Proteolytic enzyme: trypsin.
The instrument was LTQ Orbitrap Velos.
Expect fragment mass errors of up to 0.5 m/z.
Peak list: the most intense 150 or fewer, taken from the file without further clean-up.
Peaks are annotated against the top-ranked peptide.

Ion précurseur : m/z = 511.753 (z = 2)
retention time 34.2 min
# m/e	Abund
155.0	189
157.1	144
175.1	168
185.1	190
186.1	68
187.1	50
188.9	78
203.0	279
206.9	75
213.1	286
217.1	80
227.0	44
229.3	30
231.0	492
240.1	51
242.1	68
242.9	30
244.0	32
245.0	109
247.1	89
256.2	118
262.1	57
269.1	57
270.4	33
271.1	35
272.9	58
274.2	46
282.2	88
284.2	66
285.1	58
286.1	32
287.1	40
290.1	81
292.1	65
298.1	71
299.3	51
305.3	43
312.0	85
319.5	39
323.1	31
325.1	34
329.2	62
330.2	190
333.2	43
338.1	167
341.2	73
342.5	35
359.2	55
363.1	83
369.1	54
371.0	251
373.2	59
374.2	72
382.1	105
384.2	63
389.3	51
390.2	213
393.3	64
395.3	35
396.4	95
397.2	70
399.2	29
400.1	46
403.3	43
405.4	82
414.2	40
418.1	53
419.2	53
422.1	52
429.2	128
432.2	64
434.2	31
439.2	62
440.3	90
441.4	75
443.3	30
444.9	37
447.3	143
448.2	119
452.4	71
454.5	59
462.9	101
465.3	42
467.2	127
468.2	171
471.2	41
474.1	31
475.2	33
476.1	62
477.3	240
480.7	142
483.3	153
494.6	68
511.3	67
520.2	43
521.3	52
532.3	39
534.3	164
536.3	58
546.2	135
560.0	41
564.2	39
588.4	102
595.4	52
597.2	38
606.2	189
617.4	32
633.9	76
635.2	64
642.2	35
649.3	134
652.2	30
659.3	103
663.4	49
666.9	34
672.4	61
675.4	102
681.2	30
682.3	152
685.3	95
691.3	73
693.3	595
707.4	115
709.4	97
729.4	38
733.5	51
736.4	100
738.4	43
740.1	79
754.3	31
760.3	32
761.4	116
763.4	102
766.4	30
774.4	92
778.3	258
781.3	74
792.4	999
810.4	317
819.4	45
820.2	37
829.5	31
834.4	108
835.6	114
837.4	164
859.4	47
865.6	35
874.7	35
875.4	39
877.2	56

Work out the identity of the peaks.
mz,ion
175.1,y1
262.1,y2
333.2,y3
390.2,y4
477.3,y5
606.2,y6
693.3,y7
792.4,y8
231.0,b2
330.2,b3
546.2,b5
761.4,b8
157.1,y1-H2O
373.2,y4-NH3
213.1,b2-H2O
399.2,b4-H2O
203.0,a2

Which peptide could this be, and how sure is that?
VMVSESGASR
Est. probability: 99%

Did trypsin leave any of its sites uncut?
Zero.